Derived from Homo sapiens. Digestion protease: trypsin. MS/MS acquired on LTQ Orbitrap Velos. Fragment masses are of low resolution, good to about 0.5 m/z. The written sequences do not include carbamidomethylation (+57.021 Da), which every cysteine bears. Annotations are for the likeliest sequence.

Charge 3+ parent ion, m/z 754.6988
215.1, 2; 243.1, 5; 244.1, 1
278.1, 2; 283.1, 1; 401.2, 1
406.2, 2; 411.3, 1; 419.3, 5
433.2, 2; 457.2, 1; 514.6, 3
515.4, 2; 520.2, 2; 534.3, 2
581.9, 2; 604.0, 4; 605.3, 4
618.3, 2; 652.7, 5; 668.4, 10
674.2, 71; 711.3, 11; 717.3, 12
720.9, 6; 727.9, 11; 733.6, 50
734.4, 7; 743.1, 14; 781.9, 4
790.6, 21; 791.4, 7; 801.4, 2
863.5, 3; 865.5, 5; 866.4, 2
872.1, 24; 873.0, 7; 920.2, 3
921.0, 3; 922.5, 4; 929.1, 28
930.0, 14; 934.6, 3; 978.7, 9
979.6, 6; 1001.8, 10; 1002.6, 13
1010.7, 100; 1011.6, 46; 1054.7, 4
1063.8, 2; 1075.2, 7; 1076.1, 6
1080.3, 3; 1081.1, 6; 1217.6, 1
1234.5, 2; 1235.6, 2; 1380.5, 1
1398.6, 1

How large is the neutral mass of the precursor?
(m/z − 1.00728) × 3 = 2261.075 Da.

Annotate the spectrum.
- 419.3: y3
- 605.3: y5
- 865.5: y7
- 733.6: y12²⁺
- 790.6: y13²⁺
- 872.1: y14²⁺
- 929.1: y15²⁺
- 1010.7: y16²⁺
- 674.2: y16³⁺
- 1075.2: y17²⁺
- 717.3: y17³⁺
- 243.1: b2
- 406.2: b3
- 1234.5: b10
- 922.5: b15²⁺
- 1054.7: b17²⁺
- 920.2: y15-H2O²⁺
- 711.3: y17-H2O³⁺
- 668.4: y16-H2O³⁺ or y16-NH3³⁺
- 1001.8: y16-H2O²⁺ or y16-NH3²⁺

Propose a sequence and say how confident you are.
- LEYNYNSHNVYIM[+15.9949]ADK[+8.0142]QK[+8.0142] (confidence 99%)

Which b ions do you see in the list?
b2, b3, b10, b15 and b17.